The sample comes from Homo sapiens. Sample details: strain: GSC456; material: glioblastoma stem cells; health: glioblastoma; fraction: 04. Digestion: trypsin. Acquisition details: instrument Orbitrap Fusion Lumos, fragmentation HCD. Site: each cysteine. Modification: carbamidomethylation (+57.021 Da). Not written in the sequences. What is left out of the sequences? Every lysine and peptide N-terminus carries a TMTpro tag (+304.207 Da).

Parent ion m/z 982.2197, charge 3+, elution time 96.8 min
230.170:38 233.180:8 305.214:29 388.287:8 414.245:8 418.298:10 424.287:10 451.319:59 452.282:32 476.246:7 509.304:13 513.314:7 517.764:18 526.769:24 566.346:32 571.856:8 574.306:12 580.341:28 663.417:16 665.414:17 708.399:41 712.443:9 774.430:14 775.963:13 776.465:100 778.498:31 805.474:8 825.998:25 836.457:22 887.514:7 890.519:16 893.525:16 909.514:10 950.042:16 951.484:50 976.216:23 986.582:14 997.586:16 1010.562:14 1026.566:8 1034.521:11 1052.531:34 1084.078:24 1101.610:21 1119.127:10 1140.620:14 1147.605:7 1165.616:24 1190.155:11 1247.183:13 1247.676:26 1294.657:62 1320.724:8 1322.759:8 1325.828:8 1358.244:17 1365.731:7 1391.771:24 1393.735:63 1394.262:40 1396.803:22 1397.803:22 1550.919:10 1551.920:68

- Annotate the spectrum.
  305.214 = intact tag, 424.287 = a1, 451.319 = y1, 452.282 = b1, 509.304 = b2, 566.346 = y2, 580.341 = b3, 663.417 = y6^2, 665.414 = y3, 708.399 = b4, 774.430 = int(PEKD), 776.465 = y8^2, 778.498 = y4, 825.998 = y9^2, 836.457 = b5, 887.514 = int(PEKDL), 890.519 = y10^2, 893.525 = y5, 951.484 = b6, 976.216 = parent-H2O^3, 986.582 = int(PEKDLV), 997.586 = y12^2, 1026.566 = b13^2, 1034.521 = b7-H2O, 1052.531 = b7, 1084.078 = b14^2, 1119.127 = y14^2, 1140.620 = b15^2, 1147.605 = b8-H2O, 1165.616 = b8, 1190.155 = b16^2, 1247.183 = y17^2, 1247.676 = b17^2, 1294.657 = b9, 1325.828 = y6, 1365.731 = a10, 1393.735 = b10, 1551.920 = y8

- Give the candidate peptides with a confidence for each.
    FGAQQDTIEVPEKDLVDK, probability 0.99

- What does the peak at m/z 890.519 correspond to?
  The ion at m/z 890.519 is y10^2, corresponding to the last 10 residues (EVPEKDLVDK), charge 2+.

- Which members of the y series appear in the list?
  y1, y2, y3, y4, y5, y6, y8, y9, y10, y12, y14 and y17.